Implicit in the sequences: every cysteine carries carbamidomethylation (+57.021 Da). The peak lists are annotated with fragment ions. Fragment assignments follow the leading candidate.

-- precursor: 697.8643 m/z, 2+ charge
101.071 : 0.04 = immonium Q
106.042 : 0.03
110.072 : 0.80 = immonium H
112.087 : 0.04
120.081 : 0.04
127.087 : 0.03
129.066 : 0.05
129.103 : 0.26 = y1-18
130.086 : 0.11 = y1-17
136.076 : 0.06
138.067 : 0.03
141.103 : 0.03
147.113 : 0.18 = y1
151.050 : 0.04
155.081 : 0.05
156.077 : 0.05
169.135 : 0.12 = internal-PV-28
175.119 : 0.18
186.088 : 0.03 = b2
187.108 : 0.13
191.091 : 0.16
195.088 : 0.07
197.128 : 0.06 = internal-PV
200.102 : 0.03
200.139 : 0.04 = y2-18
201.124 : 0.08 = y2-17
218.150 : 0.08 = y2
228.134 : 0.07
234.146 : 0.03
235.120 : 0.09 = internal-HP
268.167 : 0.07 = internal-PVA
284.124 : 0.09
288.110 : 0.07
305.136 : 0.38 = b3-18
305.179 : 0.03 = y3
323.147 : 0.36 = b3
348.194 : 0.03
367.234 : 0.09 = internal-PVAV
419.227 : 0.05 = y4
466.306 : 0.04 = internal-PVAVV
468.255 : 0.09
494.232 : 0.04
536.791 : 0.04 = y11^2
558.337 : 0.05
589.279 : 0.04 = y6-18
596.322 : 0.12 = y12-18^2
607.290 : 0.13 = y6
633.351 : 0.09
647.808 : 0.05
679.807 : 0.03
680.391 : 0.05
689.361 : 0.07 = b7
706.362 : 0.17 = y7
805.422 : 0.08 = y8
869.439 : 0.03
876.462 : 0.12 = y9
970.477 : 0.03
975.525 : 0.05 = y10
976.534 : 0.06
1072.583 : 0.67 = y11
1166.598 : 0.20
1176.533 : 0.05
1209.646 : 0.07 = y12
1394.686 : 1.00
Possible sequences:
  GQHPVAVVGMNSAK: 99%
Mods: none
Mass error: +0.3 ppm
Explained intensity: 59%
Backbone bonds with an ion: 11 of 13
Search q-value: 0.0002
Protein: Cholesterol esterase (SRIMR7_12310, A0ABY3YXZ9)
Residues: 72-85
Species: Streptomyces rimosus
Measured neutral mass: 1393.714 Da
Residues the ladder does not order: G1-Q2, G9-M10

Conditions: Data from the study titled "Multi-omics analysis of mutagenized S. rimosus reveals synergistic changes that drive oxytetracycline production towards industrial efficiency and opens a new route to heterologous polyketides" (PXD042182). Species of origin: Streptomyces rimosus subsp. rimosus. Recorded for this sample: material: cells. The proteins had been digested by trypsin. Spectra were acquired on Q Exactive HF. Fragment peaks have been charge-reduced to 1+ wherever their charge could be determined.